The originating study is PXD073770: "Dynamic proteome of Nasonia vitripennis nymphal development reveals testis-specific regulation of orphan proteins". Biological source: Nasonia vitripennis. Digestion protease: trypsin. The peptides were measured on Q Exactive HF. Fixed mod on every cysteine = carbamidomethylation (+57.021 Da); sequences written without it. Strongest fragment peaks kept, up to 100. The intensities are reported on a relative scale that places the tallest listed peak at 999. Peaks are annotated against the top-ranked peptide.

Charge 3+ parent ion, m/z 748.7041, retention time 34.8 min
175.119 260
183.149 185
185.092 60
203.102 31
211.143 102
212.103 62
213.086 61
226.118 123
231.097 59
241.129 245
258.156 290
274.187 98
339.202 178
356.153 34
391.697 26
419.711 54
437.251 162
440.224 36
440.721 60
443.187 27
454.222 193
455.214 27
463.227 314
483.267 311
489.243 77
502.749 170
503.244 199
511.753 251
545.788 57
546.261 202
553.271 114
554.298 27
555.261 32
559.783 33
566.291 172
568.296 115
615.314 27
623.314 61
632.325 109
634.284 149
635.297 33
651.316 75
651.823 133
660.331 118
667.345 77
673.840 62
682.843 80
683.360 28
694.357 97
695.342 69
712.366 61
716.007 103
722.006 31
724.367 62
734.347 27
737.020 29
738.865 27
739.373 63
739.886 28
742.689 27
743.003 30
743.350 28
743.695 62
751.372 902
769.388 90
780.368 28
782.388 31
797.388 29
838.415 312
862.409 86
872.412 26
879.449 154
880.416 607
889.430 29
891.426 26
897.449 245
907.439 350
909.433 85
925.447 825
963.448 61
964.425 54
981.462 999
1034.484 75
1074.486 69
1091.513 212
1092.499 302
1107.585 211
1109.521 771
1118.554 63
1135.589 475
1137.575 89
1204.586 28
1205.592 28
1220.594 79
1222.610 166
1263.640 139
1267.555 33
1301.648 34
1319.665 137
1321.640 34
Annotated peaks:
- y1, 175.12
- y2, 274.19
- y3, 437.25
- y4, 566.29
- y5, 694.36
- y6, 751.37
- y7, 880.42
- y8, 981.46
- y9, 1109.52
- y9(2+), 555.26
- y10, 1222.61
- y11, 1319.67
- y11(2+), 660.33
- b2, 258.16
- b4, 483.27
- b6, 667.35
- b7, 724.37
- b8, 838.42
- b8(2+), 419.71
- b9, 925.45
- b9(2+), 463.23
- b10(2+), 511.75
- b11, 1135.59
- b11(2+), 568.30
- b12, 1263.64
- b12(2+), 632.33
- b13(2+), 682.84
- y6-NH3, 734.35
- y7-H2O, 862.41
- y8-H2O, 963.45
- y9-H2O, 1091.51
- y9-NH3, 1092.50
- y9-H2O(2+), 546.26
- y10-H2O, 1204.59
- y11-H2O, 1301.65
- y11-NH3(2+), 651.82
- y12-NH3(2+), 695.34
- y14-H2O(2+), 780.37
- y16-H2O(2+), 872.41
- b2-NH3, 241.13
- b9-H2O, 907.44
- b9-H2O(2+), 454.22
- b10-H2O(2+), 502.75
- b10-NH3(2+), 503.24
- b11-NH3, 1118.55
- b11-NH3(2+), 559.78
- b12-H2O(2+), 623.31
- b13-H2O(2+), 673.84
- a9, 897.45
- a11, 1107.59
- internal-PI-CO, 183.15
- internal-PS, 185.09
- internal-TE-CO, 203.10
- internal-PI, 211.14
- internal-TE-H2O, 213.09
- internal-PQ, 226.12
- internal-TE, 231.10
- internal-PIQ, 339.20
- internal-PSGNS, 443.19
- y10-H2O+i, 1205.59
Best hit: TRPQPSGNSPIQTEGQEYVR
Confidence: 99%
Formula: C94H150N30O34 | Calculated mass: 2243.0931 Da | Precursor mass error: -1.2 ppm | Share of listed intensity explained: 84% | Backbone bonds with an ion: 16 of 19 | Taxon: Nasonia vitripennis | Measured neutral mass: 2243.090 Da | Residues whose order the peaks leave open: T1-R2, P3-Q4, P5-S6